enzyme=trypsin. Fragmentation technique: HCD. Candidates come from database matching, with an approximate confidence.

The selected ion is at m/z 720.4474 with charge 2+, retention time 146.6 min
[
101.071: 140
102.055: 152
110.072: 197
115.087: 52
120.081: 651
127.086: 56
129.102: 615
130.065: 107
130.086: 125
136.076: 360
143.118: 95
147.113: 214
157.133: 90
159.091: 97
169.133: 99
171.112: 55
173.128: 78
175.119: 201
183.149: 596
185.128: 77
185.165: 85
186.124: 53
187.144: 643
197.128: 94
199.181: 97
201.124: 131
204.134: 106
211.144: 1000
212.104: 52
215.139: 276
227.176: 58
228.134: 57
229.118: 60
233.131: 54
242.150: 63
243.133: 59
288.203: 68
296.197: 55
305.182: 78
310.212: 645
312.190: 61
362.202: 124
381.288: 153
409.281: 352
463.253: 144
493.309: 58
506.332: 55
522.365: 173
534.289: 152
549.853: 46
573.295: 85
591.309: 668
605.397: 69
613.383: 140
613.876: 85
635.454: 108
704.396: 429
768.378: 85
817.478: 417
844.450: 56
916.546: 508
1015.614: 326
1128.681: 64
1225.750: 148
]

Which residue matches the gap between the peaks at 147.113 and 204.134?
The residue mass of glycine (G) is 57.021, which matches the gap of 57.021.

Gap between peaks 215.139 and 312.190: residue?
The peaks are 97.051 apart, matching proline (P) with residue mass 97.053.

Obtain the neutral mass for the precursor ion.
1438.880 Da; that is (m/z − 1.00728) times 2.

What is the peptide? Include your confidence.
TLPLVVILGATGTGK
Posterior probability: 99%

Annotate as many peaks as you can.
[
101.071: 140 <none>
102.055: 152 <none>
110.072: 197 <none>
115.087: 52 <none>
120.081: 651 <none>
127.086: 56 <none>
129.102: 615 <y1-18>
130.065: 107 <none>
130.086: 125 <y1-17>
136.076: 360 <none>
143.118: 95 <int. LG-28>
147.113: 214 <y1>
157.133: 90 <none>
159.091: 97 <none>
169.133: 99 <none>
171.112: 55 <int. LG>
173.128: 78 <none>
175.119: 201 <none>
183.149: 596 <int. LP-28>
185.128: 77 <none>
185.165: 85 <none>
186.124: 53 <y2-18>
187.144: 643 <a2>
197.128: 94 <b2-18>
199.181: 97 <int. IL-28>
201.124: 131 <none>
204.134: 106 <y2>
211.144: 1000 <int. LP>
212.104: 52 <none>
215.139: 276 <b2>
227.176: 58 <int. IL>
228.134: 57 <none>
229.118: 60 <none>
233.131: 54 <none>
242.150: 63 <int. LGA>
243.133: 59 <none>
288.203: 68 <none>
296.197: 55 <none>
305.182: 78 <y3>
310.212: 645 <int. PLV>
312.190: 61 <b3>
362.202: 124 <y4>
381.288: 153 <none>
409.281: 352 <int. PLVV>
463.253: 144 <y5>
493.309: 58 <none>
506.332: 55 <b5-18>
522.365: 173 <int. PLVVI>
534.289: 152 <y6>
549.853: 46 <none>
573.295: 85 <y7-18>
591.309: 668 <y7>
605.397: 69 <b6-18>
613.383: 140 <y13^2+>
613.876: 85 <none>
635.454: 108 <none>
704.396: 429 <y8>
768.378: 85 <none>
817.478: 417 <y9>
844.450: 56 <none>
916.546: 508 <y10>
1015.614: 326 <y11>
1128.681: 64 <none>
1225.750: 148 <y13>
]

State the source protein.
tRNA dimethylallyltransferase (TRIT1, Q9H3H1), residues 22 to 36.

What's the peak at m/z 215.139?
m/z 215.139 is b2: the first 2 residues (TL), charge 1+.

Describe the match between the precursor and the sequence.
Theoretical m/z = 720.4452, thus error = +3.0 ppm.

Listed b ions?
b2 and b3.